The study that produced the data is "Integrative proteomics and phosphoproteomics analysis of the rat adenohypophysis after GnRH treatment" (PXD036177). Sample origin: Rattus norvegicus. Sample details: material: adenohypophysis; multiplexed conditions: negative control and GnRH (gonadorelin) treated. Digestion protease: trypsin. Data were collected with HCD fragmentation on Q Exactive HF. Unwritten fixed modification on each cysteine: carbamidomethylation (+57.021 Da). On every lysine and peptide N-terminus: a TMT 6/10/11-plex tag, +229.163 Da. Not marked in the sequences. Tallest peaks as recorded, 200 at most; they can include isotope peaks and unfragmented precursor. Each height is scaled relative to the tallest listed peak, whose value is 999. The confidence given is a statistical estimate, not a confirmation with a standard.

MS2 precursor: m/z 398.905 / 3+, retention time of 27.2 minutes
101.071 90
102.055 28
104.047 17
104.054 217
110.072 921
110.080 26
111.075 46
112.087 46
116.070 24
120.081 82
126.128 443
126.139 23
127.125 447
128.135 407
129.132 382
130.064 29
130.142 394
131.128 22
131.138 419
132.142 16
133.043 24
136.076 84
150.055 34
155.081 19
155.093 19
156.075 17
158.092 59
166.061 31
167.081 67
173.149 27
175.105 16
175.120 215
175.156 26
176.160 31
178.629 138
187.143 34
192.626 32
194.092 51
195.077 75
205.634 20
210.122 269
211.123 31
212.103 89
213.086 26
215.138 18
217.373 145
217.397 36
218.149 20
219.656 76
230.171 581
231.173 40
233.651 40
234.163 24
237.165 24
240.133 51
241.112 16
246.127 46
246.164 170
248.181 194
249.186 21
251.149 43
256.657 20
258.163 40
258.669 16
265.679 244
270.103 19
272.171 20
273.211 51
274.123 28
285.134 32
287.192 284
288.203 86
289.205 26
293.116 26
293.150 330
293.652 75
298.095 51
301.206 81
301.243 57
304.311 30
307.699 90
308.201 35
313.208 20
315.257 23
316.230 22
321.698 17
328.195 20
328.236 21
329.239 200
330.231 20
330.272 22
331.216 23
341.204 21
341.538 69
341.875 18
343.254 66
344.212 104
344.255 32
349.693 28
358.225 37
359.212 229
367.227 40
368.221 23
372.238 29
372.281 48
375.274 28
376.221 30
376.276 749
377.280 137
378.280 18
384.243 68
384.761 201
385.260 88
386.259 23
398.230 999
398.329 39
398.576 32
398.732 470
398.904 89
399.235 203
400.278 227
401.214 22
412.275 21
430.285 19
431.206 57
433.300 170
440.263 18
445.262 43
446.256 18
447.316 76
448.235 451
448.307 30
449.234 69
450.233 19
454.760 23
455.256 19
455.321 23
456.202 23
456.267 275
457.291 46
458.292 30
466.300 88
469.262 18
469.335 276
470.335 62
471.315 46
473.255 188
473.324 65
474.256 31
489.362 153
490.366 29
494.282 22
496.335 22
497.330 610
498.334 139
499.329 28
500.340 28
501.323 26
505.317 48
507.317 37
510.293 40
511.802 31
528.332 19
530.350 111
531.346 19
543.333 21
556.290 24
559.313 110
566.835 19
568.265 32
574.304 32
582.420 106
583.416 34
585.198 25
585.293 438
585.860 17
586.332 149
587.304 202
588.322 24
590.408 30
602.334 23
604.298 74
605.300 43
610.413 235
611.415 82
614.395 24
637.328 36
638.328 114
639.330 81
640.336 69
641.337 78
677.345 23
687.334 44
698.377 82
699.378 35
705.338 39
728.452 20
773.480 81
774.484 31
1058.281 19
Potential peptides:
  GPLLHCLR (0.99)
Calculated monoisotopic mass: 1193.6906 Da; Explained intensity: 42%; Protein match: long-chain-fatty-acid--CoA ligase (Slc27a3, A6J6L8); Location: 188-195; Order not fixed by the main ion series: none
Identified fragments:
110.072,Imm-H
111.075,Imm-H iso1
112.087,Imm-R-NH3
126.128,tag reporter
127.125,tag reporter
128.135,tag reporter
129.132,tag reporter
130.142,tag reporter
131.138,tag reporter
132.142,tag reporter iso1
133.043,Imm-C(cam)
158.092,y1-NH3
175.120,y1
230.171,tag ion
231.173,tag ion iso1
287.192,b1
288.203,y2
289.205,y2 iso1
293.150,y4^2
293.652,y4^2 iso1
349.693,y5^2
384.243,b2
398.904,precursor^3
431.206,y3-NH3
448.235,y3
449.234,y3 iso1
450.233,y3 iso2
454.760,y7^2
469.335,a3
470.335,a3 iso1
497.330,b3
498.334,b3 iso1
568.265,y4-NH3
582.420,a4
585.293,y4
610.413,b4
611.415,b4 iso1
698.377,y5
699.378,y5 iso1